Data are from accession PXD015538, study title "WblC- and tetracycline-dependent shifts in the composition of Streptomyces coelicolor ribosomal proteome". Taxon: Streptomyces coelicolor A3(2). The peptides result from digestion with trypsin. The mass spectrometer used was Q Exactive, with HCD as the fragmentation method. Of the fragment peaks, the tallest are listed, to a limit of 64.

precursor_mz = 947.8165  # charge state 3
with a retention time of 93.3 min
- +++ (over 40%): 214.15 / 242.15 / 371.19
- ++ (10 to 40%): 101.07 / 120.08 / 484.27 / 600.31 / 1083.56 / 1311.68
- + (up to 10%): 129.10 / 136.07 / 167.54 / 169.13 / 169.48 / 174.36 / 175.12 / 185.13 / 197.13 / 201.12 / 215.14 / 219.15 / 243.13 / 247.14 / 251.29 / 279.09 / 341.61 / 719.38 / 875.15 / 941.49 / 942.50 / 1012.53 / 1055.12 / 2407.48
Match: [+57.0215]-ALELAQEYDLDLVEVAANARPPVC[+57.0215]K (about even, 40%)
Fragment matches: a2 214.15; b3 371.19; b2 242.15; a1 101.07; y10 1083.56; y12 1311.68; y5 600.31; b4 484.27; int(LE) 243.13; y9 1012.53; int(PV-CO) 169.13; int(PV) 197.13; y8 iso1 942.50; int(LE-CO) 215.14; y8 941.49; int(LA) 185.13; imm Y 136.07; int(YD) 279.09; y1-H2O 129.10